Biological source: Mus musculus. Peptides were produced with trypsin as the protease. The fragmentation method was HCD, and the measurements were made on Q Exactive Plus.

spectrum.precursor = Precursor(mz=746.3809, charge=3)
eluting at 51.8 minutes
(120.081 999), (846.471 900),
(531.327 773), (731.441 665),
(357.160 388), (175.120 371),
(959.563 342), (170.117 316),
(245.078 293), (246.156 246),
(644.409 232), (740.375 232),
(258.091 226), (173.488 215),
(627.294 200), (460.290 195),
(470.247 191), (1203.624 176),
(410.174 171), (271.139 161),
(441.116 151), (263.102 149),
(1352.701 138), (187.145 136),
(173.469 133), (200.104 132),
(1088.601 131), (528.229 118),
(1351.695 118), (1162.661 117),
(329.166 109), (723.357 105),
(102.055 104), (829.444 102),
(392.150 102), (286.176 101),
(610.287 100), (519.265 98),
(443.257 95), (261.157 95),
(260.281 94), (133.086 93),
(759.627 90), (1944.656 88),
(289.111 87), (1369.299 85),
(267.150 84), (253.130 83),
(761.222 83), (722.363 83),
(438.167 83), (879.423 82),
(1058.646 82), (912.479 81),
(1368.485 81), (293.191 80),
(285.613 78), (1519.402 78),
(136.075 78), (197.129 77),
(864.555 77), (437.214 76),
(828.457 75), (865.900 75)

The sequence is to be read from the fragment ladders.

With m/z 746.3809 and charge 3+, the precursor has a neutral mass of 2236.121 Da.

Here is the y series, read from the C-terminus and starting from water plus a proton (19.018):
y1 175.120: +156.102 = R
y2 246.156: +71.036 = A
y(n) 460.290: +214.134 = a gap that may be L/I + T (this step gives no order)
y(n) 531.327: +71.037 = A
y(n) 644.409: +113.082 = L/I
y(n) 731.441: +87.032 = S
y(n) 846.471: +115.030 = D
y(n) 959.563: +113.092 = L/I
y(n) 1088.601: +129.038 = E
y(n) 1203.624: +115.023 = D
From the final y ion to the whole peptide (MH+): 1033.50 = a gap of unknown composition

Reading the b ions from the N-terminus, with a proton (1.007) as the start:
b2 200.104: +199.097 = a gap that may be A + Q (this step gives no order)
b3 271.139: +71.035 = A
b5 528.229: +257.090 = a gap that may be C(+57.02) + P, or E + Q (this step gives no order)
b6 627.294: +99.065 = V
b7 740.375: +113.081 = L/I

Given the precursor mass, the b ion at 740.375 and the y ion at 1203.624 break bonds that are 294.14 apart: maybe F + F

That gives <199.097>A<257.090>VL<294.14>DELDSLA<214.134>AR; these steps do not settle the rest. Each L may be isoleucine.

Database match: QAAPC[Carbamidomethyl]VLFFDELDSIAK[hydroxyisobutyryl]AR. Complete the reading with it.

QA weighs 199.096, for the gap of 199.097.
PC[Carbamidomethyl] weighs 257.083, for the gap of 257.090.
FF weighs 294.137, for the gap of 294.14.
K[hydroxyisobutyryl] weighs 214.132, for the gap of 214.134.
Total: 2236.120 Da calculated, 2236.121 Da from the precursor.

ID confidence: highly likely
Peak assignments:
  102.06 imm E
  120.08 imm F
  175.12 y1
  200.10 b2
  245.08 int(DE)
  246.16 y2
  253.13 b3-H2O
  258.09 int(PC[Carbamidomethyl])
  263.10 int(FD)
  271.14 b3
  286.18 int(AK[hydroxyisobutyryl])
  357.16 int(PC[Carbamidomethyl]V)
  410.17 int(FFD)
  443.26 y3-NH3
  460.29 y3
  470.25 int(PC[Carbamidomethyl]VL)
  528.23 b5
  531.33 y4
  627.29 b6
  644.41 y5
  722.36 b7-H2O
  723.36 b7-NH3
  731.44 y6
  740.38 b7
  828.46 y7-H2O
  829.44 y7-NH3
  846.47 y7
  959.56 y8
  1088.60 y9
  1203.62 y10